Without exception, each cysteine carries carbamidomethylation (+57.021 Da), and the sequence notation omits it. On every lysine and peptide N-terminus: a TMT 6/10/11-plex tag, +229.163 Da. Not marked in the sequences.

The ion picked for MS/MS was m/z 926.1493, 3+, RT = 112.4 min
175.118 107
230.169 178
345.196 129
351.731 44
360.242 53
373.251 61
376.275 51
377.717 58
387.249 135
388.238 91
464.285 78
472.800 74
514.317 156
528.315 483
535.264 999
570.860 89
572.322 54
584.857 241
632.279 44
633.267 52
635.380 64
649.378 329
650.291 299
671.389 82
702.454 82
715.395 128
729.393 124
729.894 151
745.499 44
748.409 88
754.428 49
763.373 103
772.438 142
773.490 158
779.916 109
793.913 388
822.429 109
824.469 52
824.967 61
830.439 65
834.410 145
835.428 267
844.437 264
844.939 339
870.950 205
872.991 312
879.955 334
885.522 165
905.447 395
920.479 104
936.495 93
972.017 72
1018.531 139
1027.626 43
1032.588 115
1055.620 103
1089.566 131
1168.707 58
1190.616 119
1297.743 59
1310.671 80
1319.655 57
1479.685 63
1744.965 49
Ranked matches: {"DKAPGQLECETAIAALN[Deamidated]SCLR": "very high"}
Modifications: deamidation on N17
Molecular formula: C111[13C]8H200N30[15N]2O39S2
Theoretical neutral mass: 2775.4301 Da
Mass error: -1.4 ppm
Intensity explained: 75%
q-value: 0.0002
From protein: Talin 1 (TLN1, A0ABI7X3Y4)
Neutral mass: 2775.426 Da
Stretches of unproven order: P4-G5, S18-L20
Assignments:
175.118	y1
535.264	y4
650.291	y5
763.373	y6
834.410	y7
905.447	y8
1018.531	y9
1089.566	y10
1190.616	y11
1319.655	y12
1479.685	y13
345.196	b1
702.454	b2
351.731	b2^2
773.490	b3
387.249	b3^2
464.285	b5^2
1055.620	b6
528.315	b6^2
1168.707	b7
584.857	b7^2
1297.743	b8
649.378	b8^2
729.393	b9^2
793.913	b10^2
844.437	b11^2
879.955	b12^2
936.495	b13^2
972.017	b14^2
632.279	y5-H2O
633.267	y5-NH3
835.428	b11-H2O^2
870.950	b12-H2O^2
745.499	a3
1027.626	a6
920.479	precursor-NH3^3
230.169	tag ion
729.894	b9^2 13C
844.939	b11^2 13C

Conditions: Organism of origin: Felis catus. Experimental condition: material: kidney cortex. Digestion was done with trypsin. MS used: Orbitrap Fusion Lumos.